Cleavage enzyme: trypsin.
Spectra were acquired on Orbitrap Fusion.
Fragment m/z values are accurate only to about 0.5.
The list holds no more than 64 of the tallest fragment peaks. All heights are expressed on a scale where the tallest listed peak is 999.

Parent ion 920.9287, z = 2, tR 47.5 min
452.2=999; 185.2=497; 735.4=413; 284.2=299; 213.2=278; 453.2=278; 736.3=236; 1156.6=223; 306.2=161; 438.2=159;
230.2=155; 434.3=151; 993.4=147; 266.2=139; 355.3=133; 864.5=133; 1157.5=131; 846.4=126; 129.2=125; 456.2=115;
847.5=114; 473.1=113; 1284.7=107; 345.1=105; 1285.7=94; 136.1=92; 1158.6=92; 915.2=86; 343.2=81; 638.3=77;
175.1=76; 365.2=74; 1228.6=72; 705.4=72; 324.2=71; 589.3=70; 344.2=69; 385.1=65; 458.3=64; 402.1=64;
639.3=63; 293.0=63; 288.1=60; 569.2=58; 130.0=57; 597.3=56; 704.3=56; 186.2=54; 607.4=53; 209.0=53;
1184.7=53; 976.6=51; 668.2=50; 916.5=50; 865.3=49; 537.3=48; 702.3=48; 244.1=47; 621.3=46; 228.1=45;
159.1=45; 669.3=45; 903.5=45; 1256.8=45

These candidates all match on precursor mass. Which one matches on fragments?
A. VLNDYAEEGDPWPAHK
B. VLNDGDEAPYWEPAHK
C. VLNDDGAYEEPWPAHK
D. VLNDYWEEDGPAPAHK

C = VLNDDGAYEEPWPAHK. The number of matched b and y ions is 7 for A, 5 for B, 11 for C and 5 for D.

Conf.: 99%
Ions assigned: 284.2 y2, 355.3 y3, 452.2 y4, 638.3 y5, 735.4 y6, 864.5 y7, 993.4 y8, 1156.6 y9, 1284.7 y11, 213.2 b2, 129.2 y1-H2O, 266.2 y2-H2O, 434.3 y4-H2O, 621.3 y5-NH3, 846.4 y7-H2O, 597.3 b6-NH3, 668.2 b7-NH3, 185.2 a2, 136.1 imm. Y, 159.1 imm. W, 453.2 y4 13C, 736.3 y6 13C, 865.3 y7 13C, 1157.5 y9 13C, 1285.7 y11 13C